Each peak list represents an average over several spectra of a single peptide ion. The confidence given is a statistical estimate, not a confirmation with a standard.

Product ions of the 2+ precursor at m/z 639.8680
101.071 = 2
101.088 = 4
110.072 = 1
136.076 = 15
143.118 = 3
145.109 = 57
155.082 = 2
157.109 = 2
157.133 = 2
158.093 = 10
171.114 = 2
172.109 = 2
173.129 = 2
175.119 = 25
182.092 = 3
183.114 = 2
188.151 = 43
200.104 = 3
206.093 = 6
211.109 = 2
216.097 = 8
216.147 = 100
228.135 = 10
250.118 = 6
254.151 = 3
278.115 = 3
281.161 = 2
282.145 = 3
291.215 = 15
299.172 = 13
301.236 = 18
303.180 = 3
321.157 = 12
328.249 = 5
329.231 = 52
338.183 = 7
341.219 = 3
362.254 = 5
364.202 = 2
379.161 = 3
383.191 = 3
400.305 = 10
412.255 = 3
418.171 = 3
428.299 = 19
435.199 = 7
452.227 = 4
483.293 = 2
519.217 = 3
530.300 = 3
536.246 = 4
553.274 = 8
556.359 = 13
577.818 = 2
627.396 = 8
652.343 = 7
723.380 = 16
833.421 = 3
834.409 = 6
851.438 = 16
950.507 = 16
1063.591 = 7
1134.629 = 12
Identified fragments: 101.071 [imm(Q)], 136.076 [imm(Y)], 143.118 [int(AV-28)], 145.109 [tag ion], 157.109 [y1-18], 158.093 [y1-17], 171.114 [int(AV)], 172.109 [int(QA-28)], 175.119 [y1], 188.151 [a1], 200.104 [int(QA)], 216.097 [int(TN)], 216.147 [b1], 228.135 [int(VQ)], 250.118 [int(NY-28)], 278.115 [int(NY)], 299.172 [int(VQA)], 301.236 [a2], 321.157 [y2-17], 329.231 [b2], 338.183 [y2], 341.219 [int(IVQ)], 379.161 [int(TNY)], 400.305 [a3], 412.255 [int(IVQA)], 428.299 [b3], 435.199 [y3-17], 452.227 [y3], 536.246 [y4-17], 553.274 [y4], 556.359 [b4], 627.396 [b5], 652.343 [y5], 723.380 [y6], 833.421 [y7-18], 834.409 [y7-17], 851.438 [y7], 950.507 [y8], 1063.591 [y9]
Call: (+144.10)-AIVQAVTNYR
Match confidence: 99%
Modifications: an iTRAQ 4-plex tag on the N-terminus
Chemical formula: C54[13C]3H95N16[15N]O16
Monoisotopic mass: 1277.7214 Da
Share of listed intensity explained: 86%
Organism: Arabidopsis thaliana
Residues whose order the peaks leave open: none

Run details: The sample comes from Arabidopsis thaliana. The method of fragmentation was HCD.